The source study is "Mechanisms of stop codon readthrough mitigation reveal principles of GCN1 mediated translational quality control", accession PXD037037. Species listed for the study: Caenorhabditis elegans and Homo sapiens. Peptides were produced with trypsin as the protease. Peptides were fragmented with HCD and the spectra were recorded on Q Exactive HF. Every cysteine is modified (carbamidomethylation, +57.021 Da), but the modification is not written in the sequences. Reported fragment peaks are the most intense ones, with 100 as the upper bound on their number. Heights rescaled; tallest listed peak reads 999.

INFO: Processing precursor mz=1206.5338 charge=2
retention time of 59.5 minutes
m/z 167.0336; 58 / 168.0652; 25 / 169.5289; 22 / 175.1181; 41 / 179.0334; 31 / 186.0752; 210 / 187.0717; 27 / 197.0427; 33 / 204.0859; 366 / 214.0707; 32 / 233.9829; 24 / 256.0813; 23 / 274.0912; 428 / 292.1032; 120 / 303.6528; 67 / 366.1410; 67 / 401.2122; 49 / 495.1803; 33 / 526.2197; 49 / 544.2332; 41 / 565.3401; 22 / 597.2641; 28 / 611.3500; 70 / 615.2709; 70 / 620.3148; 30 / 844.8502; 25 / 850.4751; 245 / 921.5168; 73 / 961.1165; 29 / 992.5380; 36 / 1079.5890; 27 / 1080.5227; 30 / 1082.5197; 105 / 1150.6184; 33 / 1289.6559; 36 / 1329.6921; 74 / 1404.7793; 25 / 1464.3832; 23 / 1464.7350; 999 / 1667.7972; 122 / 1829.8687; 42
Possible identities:
1) DAQAS[Glycan:O-HexNAc1Hex1NeuAc2]AAPAAPLPER | 90%
Chemical formula: C98H158N22O48 | Monoisotopic mass: 2411.0599 Da | Error: -2.8 ppm | Explained intensity: 77% | From protein: Equilibrative nucleoside transporter 1 (SLC29A1, Q99808) | Protein's organism: Homo sapiens | Precursor neutral mass: 2411.053 Da | Residues the ladder does not order: D1-A2, P8-A10, P11-L12, P13-E14
Peak annotations:
168.0652: HexNAc-2H2O
175.1181: y1+
186.0752: HexNAc-H2O
187.0717: b2+
204.0859: HexNAc
274.0912: NeuAc-H2O
292.1032: NeuAc
366.1410: HexHexNAc
401.2122: y3+
526.2197: b6-H2O+
544.2332: b6+
597.2641: b7-H2O+
611.3500: y5+
615.2709: b7+
850.4751: y8+
921.5168: y9+
992.5380: y10+
1079.5890: y11+
1150.6184: y12+
1464.7350: Y0+